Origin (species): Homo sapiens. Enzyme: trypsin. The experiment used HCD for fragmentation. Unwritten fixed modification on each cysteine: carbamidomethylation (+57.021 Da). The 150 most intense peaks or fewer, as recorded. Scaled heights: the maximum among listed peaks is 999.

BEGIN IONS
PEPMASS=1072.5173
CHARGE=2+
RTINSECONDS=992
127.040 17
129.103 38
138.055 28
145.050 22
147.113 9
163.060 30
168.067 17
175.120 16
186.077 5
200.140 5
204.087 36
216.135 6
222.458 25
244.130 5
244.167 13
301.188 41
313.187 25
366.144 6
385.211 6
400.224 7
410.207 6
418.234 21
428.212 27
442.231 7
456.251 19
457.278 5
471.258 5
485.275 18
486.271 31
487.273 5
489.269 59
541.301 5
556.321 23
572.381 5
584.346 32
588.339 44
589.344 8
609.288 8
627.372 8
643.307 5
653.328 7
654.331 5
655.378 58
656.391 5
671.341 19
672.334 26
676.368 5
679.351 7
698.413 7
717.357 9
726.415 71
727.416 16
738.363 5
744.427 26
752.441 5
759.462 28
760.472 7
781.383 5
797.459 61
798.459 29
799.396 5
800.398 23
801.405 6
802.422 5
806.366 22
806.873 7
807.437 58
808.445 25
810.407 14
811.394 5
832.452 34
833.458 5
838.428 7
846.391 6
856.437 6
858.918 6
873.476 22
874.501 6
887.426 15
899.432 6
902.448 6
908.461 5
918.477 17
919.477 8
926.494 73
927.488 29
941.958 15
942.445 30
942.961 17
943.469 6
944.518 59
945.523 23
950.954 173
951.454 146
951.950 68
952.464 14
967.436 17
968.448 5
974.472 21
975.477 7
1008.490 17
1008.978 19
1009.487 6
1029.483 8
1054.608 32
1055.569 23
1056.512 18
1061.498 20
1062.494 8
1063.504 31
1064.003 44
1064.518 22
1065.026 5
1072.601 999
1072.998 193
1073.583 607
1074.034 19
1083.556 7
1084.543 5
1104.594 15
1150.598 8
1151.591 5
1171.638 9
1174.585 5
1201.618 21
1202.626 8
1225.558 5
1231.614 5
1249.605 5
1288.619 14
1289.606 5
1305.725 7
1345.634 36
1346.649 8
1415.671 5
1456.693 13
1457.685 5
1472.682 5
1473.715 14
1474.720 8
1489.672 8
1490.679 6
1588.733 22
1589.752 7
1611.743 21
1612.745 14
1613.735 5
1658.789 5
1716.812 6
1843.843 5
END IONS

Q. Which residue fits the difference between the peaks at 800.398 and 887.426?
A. Delta = 87.028; match: serine (S) (residue mass 87.032).

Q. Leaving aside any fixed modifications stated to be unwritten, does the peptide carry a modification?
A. Yes, modified as follows: deamidation on N6.

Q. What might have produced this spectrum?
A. KDPSKN(+0.98)QGGGLSSSGAGEGQGPK
Assignment confidence: 0.99

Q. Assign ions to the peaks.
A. 129.103 (y1-H2O+), 147.113 (y1+), 216.135 (a2+), 244.130 (b2+), 244.167 (y2+), 301.188 (y3+), 313.187 (a3+), 400.224 (a4+), 410.207 (b4-H2O+), 428.212 (b4+), 486.271 (y5+), 487.273 (y5+ iso1), 556.321 (b5+), 653.328 (b6-H2O+), 654.331 (b6-H2O+ iso1), 671.341 (b6+), 672.334 (y7+), 781.383 (b7-H2O+), 799.396 (b7+), 800.398 (y9+), 801.405 (y9+ iso1), 838.428 (b8-H2O+), 856.437 (b8+), 858.918 (y19++), 887.426 (y10+), 902.448 (y20++), 941.958 (y21-H2O++), 942.445 (y21-NH3++), 950.954 (b21++), 951.454 (b21++ iso1), 951.950 (b21++ iso2), 974.472 (y11+), 975.477 (y11+ iso1), 1008.490 (y22++), 1061.498 (y12+), 1062.494 (y12+ iso1), 1063.504 (precursor-H2O++), 1064.003 (precursor-NH3++), 1083.556 (b11+), 1174.585 (y13+), 1231.614 (y14+), 1288.619 (y15+), 1345.634 (y16+), 1456.693 (y17-NH3+), 1457.685 (y17-NH3+ iso1), 1472.682 (b16+), 1473.715 (y17+), 1474.720 (y17+ iso1), 1588.733 (y18+), 1658.789 (b18+), 1716.812 (y19+), 1843.843 (b20+)

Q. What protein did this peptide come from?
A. Bifunctional glutamate/proline--tRNA ligase (EPRS1, P07814), residues 987 to 1009.